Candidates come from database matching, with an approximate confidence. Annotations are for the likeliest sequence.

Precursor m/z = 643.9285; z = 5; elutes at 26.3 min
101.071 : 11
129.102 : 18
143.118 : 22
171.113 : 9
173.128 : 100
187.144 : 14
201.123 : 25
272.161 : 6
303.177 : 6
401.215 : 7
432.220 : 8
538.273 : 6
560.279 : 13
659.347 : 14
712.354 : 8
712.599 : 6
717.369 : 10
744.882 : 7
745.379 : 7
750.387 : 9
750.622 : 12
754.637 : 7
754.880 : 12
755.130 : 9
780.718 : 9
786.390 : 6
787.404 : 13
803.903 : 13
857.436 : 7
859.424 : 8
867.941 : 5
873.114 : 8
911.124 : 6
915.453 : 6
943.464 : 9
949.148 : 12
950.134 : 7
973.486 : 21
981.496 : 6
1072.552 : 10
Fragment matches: 101.071 (imm Q) | 143.118 (VA-CO internal) | 171.113 (VA internal) | 173.128 (a(2)+) | 201.123 (b(2)+) | 272.161 (b(3)+) | 303.177 (y(3)+) | 432.220 (y(4)+) | 560.279 (y(5)+) | 659.347 (y(6)+) | 787.404 (y(7)+) | 803.903 (y(14)++) | 859.424 (y(15)-NH3++) | 873.114 (y(24)+++) | 911.124 (y(25)+++) | 973.486 (y(8)+) | 981.496 (y(18)++) | 1072.552 (y(9)+)
Rank 1: TVAVNNGPNHLHGGIQGFDSKVWQVQEAGR (99%)
Mods: none
Formula: C140H215N45O43
Mass error: +1.3 ppm
Explained intensity: 61%
Backbone bonds with an ion: 13 of 29
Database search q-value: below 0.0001
Source protein: Aldose 1-epimerase (Amuc_1309, B2URP8)
Residues: 84-113
Taxon: Akkermansia muciniphila
Precursor neutral mass: 3214.606 Da
Order taken from the database: T1-V2, V4-N5, G7-H12, G13-Q16, G17-K21, A28-R30

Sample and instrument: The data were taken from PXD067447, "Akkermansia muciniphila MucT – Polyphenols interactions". organism=Akkermansia muciniphila ATCC BAA-835. Conditions of this sample: strain: MucT (ATCC BAA-835); material: cells; medium: basal medium; treatment: vehicle control; time: 21 h. Proteins were digested with trypsin. Peptides were fragmented with HCD and the spectra were recorded on Orbitrap Exploris 480.